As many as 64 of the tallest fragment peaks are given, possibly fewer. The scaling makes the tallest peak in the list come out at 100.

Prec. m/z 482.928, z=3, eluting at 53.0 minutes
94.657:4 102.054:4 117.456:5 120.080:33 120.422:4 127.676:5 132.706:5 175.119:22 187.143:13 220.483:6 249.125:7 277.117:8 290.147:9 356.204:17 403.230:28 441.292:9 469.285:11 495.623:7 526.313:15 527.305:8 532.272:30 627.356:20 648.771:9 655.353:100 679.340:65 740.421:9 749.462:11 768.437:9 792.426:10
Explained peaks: 655.353 [b6] | 679.340 [y5] | 120.080 [F immonium] | 532.272 [y4] | 403.230 [y3] | 175.119 [y1] | 627.356 [a6] | 356.204 [b3] | 526.313 [b5] | 469.285 [b4] | 792.426 [y6] | 441.292 [a4] | 290.147 [y2] | 768.437 [b7] | 277.117 [internal FE] | 249.125 [internal FE-CO] | 102.054 [E immonium]
Proposed peptide: RAQLGEIFELDR (confidence 99%)
Mods: none; Theoretical neutral mass: 1445.7627 Da; Backbone bonds with an ion: 9 of 11; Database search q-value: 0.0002; Protein match: Photosystem II CP47 reaction center protein (psbB, P56777); Precursor neutral mass: 1445.762 Da; Stretches of unproven order: R1-Q3

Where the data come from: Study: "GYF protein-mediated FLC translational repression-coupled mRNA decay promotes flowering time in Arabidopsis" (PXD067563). The sample under study is from Arabidopsis thaliana. Sample conditions: material: seedlings; time: 1 week old; genotype: gyf-1 complemented with pGYF1-GYF1-GFP; treatment: GFP-Trap pull-down; extract: GFP-Trap immunoprecipitate, on-bead digest. The sample was digested using trypsin. Note that the data were acquired on Orbitrap Eclipse with HCD fragmentation.